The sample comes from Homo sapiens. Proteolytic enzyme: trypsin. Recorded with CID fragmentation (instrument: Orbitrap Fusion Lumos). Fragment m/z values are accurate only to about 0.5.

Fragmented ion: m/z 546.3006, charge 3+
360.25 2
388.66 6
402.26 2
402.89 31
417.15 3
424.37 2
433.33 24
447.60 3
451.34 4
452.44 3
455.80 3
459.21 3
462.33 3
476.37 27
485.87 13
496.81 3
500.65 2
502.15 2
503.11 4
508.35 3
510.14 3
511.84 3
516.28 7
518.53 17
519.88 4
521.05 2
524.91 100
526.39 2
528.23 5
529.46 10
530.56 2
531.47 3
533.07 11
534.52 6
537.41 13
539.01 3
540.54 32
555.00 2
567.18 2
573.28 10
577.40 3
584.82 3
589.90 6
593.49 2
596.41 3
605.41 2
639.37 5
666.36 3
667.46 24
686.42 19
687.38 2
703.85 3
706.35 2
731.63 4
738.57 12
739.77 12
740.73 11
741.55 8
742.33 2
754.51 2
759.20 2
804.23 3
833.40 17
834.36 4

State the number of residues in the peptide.
12 residues.

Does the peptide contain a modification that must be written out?
Modified: yes (a TMTpro tag on the N-terminus).

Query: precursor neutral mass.
The value is 1635.880 Da, the product of (m/z − 1.00728) and 3.

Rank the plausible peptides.
- (+304.21)-AGYAHFLNVQGR - 0.99

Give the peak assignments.
| m/z | ion |
|---|---|
| 360.25 | y3 |
| 402.89 | b5^2+ |
| 433.33 | b2 |
| 459.21 | y4 |
| 476.37 | b6^2+ |
| 485.87 | y8^2+ |
| 533.07 | b7^2+ |
| 540.54 | precursor-H2O^3+ |
| 573.28 | y5 |
| 596.41 | b3 |
| 667.46 | b4 |
| 686.42 | y6 |
| 687.38 | y6 M+1 |
| 833.40 | y7 |
| 834.36 | y7 M+1 |

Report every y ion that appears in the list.
y3, y4, y5, y6, y7 and y8.

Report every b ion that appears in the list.
b2, b3, b4, b5, b6 and b7.